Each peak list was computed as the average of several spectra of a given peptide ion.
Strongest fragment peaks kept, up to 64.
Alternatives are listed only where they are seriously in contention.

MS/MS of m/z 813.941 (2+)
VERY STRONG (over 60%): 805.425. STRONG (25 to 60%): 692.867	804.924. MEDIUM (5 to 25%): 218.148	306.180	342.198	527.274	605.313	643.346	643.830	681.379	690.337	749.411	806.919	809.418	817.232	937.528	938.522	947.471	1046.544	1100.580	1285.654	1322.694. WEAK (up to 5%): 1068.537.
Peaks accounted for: 218.148 = y2+; 809.418 = y7+; 937.528 = y8+; 1100.580 = y9+; 1285.654 = y11+; 643.346 = y11++; 692.867 = y12++; 749.411 = y13++; 342.198 = b3+; 527.274 = b5+; 690.337 = b6+; 947.471 = b8+; 1046.544 = b9+; 605.313 = b10++; 1322.694 = b11+; 804.924 = p-H2O++; 805.425 = p-NH3++
Proposed peptide: ELVGQYKEVYLSAK (very strong, 99%)
Modified residues: none; Molecular formula: C75H119N17O23; Bond coverage: 11 of 13; Protein's organism: Zea mays

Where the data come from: The sample comes from Zea mays. Spectra were acquired by CID fragmentation.